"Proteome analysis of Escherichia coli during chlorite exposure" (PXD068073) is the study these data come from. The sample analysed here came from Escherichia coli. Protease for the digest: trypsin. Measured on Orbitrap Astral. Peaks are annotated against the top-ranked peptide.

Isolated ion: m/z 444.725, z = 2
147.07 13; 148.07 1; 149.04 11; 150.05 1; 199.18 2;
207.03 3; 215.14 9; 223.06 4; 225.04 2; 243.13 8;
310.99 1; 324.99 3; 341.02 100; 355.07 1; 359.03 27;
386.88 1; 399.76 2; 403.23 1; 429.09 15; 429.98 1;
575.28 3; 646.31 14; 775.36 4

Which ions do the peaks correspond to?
[(403.23, "y3"), (575.28, "y5"), (646.31, "y6"), (775.36, "y7"), (243.13, "b2"), (215.14, "a2")]

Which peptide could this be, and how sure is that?
LEAGDEVR
Assignment confidence: 99%

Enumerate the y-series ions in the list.
y3, y5, y6 and y7.

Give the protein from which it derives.
Ribosomal large subunit pseudouridine synthase C (rluC, Q8X8J3), residues 60 to 67.